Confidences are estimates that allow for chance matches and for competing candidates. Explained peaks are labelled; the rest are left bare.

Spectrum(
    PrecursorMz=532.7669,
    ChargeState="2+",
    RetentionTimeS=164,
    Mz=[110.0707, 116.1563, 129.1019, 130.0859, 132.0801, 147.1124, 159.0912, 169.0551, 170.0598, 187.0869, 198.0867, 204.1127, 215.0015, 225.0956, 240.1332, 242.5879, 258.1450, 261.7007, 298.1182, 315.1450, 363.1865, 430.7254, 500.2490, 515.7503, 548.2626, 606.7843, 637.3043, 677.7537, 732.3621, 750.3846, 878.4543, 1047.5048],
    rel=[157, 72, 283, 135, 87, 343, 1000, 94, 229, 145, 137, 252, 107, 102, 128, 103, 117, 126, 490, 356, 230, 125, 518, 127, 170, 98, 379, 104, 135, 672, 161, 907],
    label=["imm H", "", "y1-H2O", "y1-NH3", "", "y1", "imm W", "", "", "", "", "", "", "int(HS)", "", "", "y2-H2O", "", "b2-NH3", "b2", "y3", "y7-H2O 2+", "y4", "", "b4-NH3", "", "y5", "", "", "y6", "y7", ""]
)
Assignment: WQIHHSEK
Confidence: 0.99
Modifications: none
Chemical formula: C48H69N15O13
Calculated mass: 1063.5199 Da
Precursor mass error: -0.6 ppm
Share of listed intensity explained: 65%

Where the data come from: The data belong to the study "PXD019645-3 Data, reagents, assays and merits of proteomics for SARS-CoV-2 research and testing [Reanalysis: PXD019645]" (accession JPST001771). Experimental condition: material: cells. Enzyme used for proteolysis: trypsin. For these measurements the instrument was Orbitrap Fusion Lumos.